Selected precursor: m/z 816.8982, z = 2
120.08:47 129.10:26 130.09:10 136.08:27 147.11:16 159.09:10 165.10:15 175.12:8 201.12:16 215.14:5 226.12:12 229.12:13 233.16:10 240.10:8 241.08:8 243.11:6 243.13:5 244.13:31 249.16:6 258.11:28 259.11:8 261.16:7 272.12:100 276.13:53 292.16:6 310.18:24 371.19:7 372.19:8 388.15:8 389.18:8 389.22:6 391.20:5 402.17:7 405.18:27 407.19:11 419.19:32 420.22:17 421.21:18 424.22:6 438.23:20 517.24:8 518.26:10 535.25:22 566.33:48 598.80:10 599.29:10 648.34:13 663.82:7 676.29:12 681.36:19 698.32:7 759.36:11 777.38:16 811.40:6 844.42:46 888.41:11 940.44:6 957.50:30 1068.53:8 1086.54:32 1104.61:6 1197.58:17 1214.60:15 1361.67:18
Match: [Carbamyl]-DIFQEIYDKQYK
Est. probability: 0.99
Theoretical neutral mass: 1631.7831 Da
Share of listed intensity explained: 80%
From protein: Isocitrate dehydrogenase [NADP] cytoplasmic (IDH1, O75874)
Position in protein: 225-236
Organism: Homo sapiens
Precursor neutral mass: 1631.782 Da
Stretches of unproven order: D1-I2
Peak identities:
120.08 47 Imm-F
129.10 26 y1-H2O
130.09 10 y1-NH3
136.08 27 Imm-Y
147.11 16 y1
159.09 10 ?
165.10 15 ?
175.12 8 ?
201.12 16 ?
215.14 5 int. EI-CO
226.12 12 ?
229.12 13 ?
233.16 10 int. IF-CO
240.10 8 int. QE-H2O
241.08 8 ?
243.11 6 ?
243.13 5 int. EI
244.13 31 a2
249.16 6 ?
258.11 28 int. QE
259.11 8 ?
261.16 7 int. IF
272.12 100 b2
276.13 53 int. FQ
292.16 6 y2-H2O
310.18 24 y2
371.19 7 int. QEI
372.19 8 int. DKQ
388.15 8 ?
389.18 8 ?
389.22 6 int. IFQ
391.20 5 a3
402.17 7 ?
405.18 27 int. FQE
407.19 11 int. YDK
419.19 32 b3
420.22 17 y3-H2O
421.21 18 y3-NH3
424.22 6 ?
438.23 20 y3
517.24 8 ?
518.26 10 int. IFQE
535.25 22 int. YDKQ
566.33 48 y4
598.80 10 y9-H2O++
599.29 10 y9-NH3++
648.34 13 ?
663.82 7 ?
676.29 12 b5
681.36 19 y5
698.32 7 ?
759.36 11 ?
777.38 16 ?
811.40 6 ?
844.42 46 y6
888.41 11 ?
940.44 6 ?
957.50 30 y7
1068.53 8 y8-H2O
1086.54 32 y8
1104.61 6 ?
1197.58 17 y9-NH3
1214.60 15 y9
1361.67 18 y10

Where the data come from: The sample derives from Homo sapiens. Sample details: clinical group: histologically normal; time: fetal; material: ovary; extract: basic reversed-phase peptide fractionation; method: basic reversed-phase fractionation, LTQ Orbitrap Elite; fraction: 21. Peptides were generated by digestion with trypsin. The technique used to fragment the peptides was HCD.